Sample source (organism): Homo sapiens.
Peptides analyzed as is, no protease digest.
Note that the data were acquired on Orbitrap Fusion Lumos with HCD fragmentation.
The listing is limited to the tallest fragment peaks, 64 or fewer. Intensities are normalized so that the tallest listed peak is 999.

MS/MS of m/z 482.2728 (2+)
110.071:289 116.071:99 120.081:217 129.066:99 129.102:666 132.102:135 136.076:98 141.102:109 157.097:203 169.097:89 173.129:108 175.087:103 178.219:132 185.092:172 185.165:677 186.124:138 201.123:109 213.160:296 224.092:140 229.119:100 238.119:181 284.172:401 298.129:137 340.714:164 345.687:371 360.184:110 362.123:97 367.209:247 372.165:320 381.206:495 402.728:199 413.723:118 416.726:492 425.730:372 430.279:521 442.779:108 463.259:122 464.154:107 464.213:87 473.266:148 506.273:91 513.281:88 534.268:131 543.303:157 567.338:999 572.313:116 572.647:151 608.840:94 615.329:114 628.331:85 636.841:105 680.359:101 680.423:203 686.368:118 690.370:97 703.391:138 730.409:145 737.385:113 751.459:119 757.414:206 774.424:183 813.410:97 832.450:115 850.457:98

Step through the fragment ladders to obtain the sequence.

Precursor neutral mass is 962.531 Da (m/z 482.2728, charge state 2+).

Here is the y series, read from the C-terminus and starting from water plus a proton (19.018):
y1 132.102: +113.084 = L/I
y ion 430.279: +298.177 = a gap of unknown composition
y ion 567.338: +137.059 = H
y ion 680.423: +113.085 = L/I
y ion 751.459: +71.036 = A
From the last y ion to the intact peptide (MH+): 212.08 = a gap, perhaps D + P

b-ion series, N-terminus onward, starting at 1.007 (a proton):
b ion 534.268: +533.261 = a gap of unknown composition
b ion 690.370: +156.102 = R
b ion 832.450: +142.080 = perhaps A + A
Step from the final b ion to the whole peptide (MH+ - H2O): 113.08 = L/I

Partial sequence: [gap 212.08]ALHR[gap 142.080]L. L = Leu or Ile.

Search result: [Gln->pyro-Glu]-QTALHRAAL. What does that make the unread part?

- [Gln->pyro-Glu]-QT: calculated 212.080, observed 212.08
- AA: calculated 142.074, observed 142.080
The whole peptide comes to 962.530 Da, against 962.531 measured.

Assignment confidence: 0.99
Peak assignments:
mz,ion
110.071,imm(H)
132.102,y1
185.092,a2
284.172,y5^2
340.714,y6^2
345.687,b6^2
381.206,b7^2
416.726,b8^2
430.279,y4
473.266,precursor-18^2
506.273,a5
534.268,b5
567.338,y5
680.423,y6
690.370,b6
751.459,y7
832.450,b8